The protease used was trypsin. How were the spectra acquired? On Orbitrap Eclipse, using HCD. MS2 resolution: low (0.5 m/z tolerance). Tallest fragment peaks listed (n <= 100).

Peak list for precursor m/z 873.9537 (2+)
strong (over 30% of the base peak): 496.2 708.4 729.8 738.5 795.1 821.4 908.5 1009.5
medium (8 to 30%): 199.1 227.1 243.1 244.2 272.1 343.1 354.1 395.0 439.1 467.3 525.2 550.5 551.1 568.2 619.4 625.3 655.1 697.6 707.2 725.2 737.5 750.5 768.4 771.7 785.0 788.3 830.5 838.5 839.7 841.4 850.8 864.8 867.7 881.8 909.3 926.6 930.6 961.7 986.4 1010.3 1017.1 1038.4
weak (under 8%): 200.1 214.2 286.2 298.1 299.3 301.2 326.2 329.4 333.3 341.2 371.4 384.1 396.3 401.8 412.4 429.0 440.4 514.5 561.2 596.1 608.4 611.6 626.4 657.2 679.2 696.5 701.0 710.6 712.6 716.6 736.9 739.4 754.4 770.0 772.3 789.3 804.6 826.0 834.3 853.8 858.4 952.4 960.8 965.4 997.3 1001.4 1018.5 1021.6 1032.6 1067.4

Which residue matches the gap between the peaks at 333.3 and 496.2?
Here the gap is 162.9, a match for tyrosine (Y) with its residue mass of 163.1.

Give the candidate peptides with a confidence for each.
SALPAGQLTSLPDYASR
Reliability: 99%

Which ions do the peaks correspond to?
ion	m/z
y(3)	333.3
y(4)	496.2
y(6)	708.4
y(7)	821.4
y(8)	908.5
y(9)	1009.5
y(15)++	795.1
y(16)++	830.5
b(3)	272.1
b(5)	440.4
b(7)	625.3
b(8)	738.5
b(10)	926.6
b(7)-NH3	608.4
b(11)-H2O	1021.6
a(4)	341.2
a(3) or y(2)-H2O	244.2
precursor-H2O++	864.8
b(7) M+1	626.4
b(8) M+1	739.4
y(8) M+1	909.3

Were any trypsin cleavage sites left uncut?
There are none.